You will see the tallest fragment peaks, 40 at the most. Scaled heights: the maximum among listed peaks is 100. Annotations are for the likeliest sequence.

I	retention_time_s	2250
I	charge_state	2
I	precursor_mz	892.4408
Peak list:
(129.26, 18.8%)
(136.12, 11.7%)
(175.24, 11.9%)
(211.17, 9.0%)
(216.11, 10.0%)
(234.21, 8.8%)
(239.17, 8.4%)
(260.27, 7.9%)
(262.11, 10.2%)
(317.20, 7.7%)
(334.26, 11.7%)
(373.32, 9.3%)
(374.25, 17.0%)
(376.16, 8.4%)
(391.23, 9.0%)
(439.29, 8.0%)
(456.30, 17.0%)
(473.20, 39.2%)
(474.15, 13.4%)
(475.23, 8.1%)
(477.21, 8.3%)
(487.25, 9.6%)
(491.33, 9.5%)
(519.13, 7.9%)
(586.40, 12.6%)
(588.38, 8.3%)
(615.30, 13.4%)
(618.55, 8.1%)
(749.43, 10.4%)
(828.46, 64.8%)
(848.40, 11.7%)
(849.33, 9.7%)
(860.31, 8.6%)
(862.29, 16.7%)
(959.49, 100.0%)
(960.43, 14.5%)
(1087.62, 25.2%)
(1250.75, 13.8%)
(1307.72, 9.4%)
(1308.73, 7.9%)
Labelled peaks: 175.24 y1, 473.20 y4, 586.40 y5, 749.43 y6, 959.49 y8, 1087.62 y9, 1250.75 y10, 1307.72 y11, 262.11 b2, 477.21 b4, 456.30 y4-NH3, 234.21 a2, 376.16 b3 or y3, 136.12 Y immonium, 474.15 y4 13C, 960.43 y8 13C, 1308.73 y11 13C
First choice: C[+57.0215]TNTGYKPLYIPSNR
Assignment confidence: secure, 99%
Mods: carbamidomethylation on C1; Molecular formula: C78H122N22O24S; Share of listed intensity explained: 52%; Backbone bonds with an ion: 9 of 14; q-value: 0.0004; Organism: Homo sapiens; Neutral mass: 1782.867 Da; Residues whose order the peaks leave open: C1-T2, N3-T4, P8-L9, P12-N14

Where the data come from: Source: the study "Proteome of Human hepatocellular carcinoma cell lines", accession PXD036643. Species of origin: Homo sapiens. The sample: run type: fraction series; strain: HCCLM3; material: cultured cells; health: hepatocellular carcinoma; medium: DMEM with 10% fetal bovine serum; extract: whole-cell lysate tryptic peptides, high-pH reversed-phase fractionated; fraction: 5. Digested with trypsin. Acquired on Q Exactive HF with HCD. Fragment masses are of low resolution, good to about 0.5 m/z.